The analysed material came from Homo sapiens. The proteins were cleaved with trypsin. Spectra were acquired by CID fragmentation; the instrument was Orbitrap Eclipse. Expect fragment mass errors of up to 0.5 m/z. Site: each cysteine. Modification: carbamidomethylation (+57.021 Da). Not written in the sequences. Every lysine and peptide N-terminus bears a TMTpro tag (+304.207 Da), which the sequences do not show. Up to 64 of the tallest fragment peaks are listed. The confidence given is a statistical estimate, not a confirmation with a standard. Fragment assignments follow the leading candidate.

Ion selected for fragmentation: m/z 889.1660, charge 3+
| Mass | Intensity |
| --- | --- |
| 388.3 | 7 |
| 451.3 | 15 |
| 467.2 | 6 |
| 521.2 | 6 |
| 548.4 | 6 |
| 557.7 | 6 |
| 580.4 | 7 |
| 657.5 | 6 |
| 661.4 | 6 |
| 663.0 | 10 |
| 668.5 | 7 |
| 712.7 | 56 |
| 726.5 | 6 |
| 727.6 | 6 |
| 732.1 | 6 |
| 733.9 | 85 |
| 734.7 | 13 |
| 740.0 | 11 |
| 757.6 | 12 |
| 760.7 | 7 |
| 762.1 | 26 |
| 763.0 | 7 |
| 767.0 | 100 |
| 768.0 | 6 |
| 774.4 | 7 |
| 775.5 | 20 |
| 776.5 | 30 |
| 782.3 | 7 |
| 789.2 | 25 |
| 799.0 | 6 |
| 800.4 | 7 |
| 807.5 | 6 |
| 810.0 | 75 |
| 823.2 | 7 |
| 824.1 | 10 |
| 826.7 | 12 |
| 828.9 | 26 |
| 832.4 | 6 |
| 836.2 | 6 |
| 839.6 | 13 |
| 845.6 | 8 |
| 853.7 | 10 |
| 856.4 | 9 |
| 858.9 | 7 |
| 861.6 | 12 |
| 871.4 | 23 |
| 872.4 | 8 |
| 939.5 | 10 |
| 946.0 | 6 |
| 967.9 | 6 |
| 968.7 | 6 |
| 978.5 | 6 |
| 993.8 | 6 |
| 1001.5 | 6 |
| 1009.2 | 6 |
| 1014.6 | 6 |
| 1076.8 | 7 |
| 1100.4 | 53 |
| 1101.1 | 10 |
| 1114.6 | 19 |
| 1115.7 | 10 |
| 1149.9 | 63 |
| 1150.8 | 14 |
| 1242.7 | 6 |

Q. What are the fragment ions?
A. 467.2 [y4]; 712.7 [b10²⁺]; 757.6 [b4-H2O]; 762.1 [b11²⁺]; 775.5 [b4]; 776.5 [y11²⁺]; 824.1 [y12-H2O²⁺]; 826.7 [b12²⁺]; 946.0 [y14²⁺]; 1001.5 [b6]; 1014.6 [y6]; 1100.4 [b14²⁺]; 1114.6 [b7]; 1115.7 [b7+i]; 1149.9 [b15²⁺]

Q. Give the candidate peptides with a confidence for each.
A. IEEVPELPLVVEDKVEGY
Estimated probability: 99%
Alternatives: none

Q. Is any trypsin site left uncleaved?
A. Cleavage was missed after K14, for a total of 1.

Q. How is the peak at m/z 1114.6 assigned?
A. You are looking at b7 at m/z 1114.6, which corresponds to the first 7 residues (IEEVPEL), charge 1+.

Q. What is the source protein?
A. Large ribosomal subunit protein uL4 (RPL4, P36578), residues 144 to 161.